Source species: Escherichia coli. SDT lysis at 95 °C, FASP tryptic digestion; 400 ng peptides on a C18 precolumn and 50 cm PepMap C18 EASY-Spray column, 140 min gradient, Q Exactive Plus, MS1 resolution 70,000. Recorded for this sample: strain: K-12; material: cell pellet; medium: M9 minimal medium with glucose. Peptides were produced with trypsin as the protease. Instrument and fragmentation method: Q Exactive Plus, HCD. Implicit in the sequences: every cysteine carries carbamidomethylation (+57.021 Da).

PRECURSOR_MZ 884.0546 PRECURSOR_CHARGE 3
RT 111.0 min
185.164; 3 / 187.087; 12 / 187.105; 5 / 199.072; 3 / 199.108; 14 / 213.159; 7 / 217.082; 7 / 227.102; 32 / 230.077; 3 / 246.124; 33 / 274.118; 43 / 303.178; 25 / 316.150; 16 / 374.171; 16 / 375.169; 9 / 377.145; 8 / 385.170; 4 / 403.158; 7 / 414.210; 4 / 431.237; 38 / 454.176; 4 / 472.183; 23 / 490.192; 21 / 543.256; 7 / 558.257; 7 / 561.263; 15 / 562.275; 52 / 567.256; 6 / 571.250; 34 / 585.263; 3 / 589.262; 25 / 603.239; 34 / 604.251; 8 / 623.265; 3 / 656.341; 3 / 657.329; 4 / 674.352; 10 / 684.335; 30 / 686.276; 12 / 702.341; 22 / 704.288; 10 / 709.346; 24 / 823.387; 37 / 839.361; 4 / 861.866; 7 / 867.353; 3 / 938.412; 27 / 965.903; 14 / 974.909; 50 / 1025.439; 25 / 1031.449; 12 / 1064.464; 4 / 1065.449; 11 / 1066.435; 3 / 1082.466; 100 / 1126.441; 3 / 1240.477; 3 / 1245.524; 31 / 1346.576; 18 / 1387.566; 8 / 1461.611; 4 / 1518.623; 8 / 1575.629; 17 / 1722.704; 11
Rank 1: SWTDVLPEFGGDTYGSDNFMQQR (near certain)
Chemical formula: C116H164N30O40S; Calculated mass: 2649.1442 Da; Organism: Escherichia coli
Identified fragments: 303.178 (y2), 431.237 (y3), 562.275 (y4), 709.346 (y5), 823.387 (y6), 938.412 (y7), 1025.439 (y8), 1082.466 (y9), 1245.524 (y10), 623.265 (y10++), 1346.576 (y11), 1461.611 (y12), 1518.623 (y13), 1575.629 (y14), 1722.704 (y15), 861.866 (y15++), 974.909 (y17++), 1031.449 (y18++), 274.118 (b2), 375.169 (b3), 490.192 (b4), 589.262 (b5), 702.341 (b6), 414.210 (y3-NH3), 1064.464 (y9-H2O), 1065.449 (y9-NH3), 965.903 (y17-H2O++), 472.183 (b4-H2O), 571.250 (b5-H2O), 684.335 (b6-H2O), 246.124 (a2), 561.263 (a5), 674.352 (a6), 185.164 (internal VL-CO), 199.072 (internal TD-H2O), 199.108 (internal PE-CO), 213.159 (internal VL), 217.082 (internal TD), 227.102 (internal PE), 230.077 (internal DN), 316.150 (internal TDV), 374.171 (internal PEF), 377.145 (internal DNF), 403.158 (internal WTD), 603.239 (internal PEFGGD)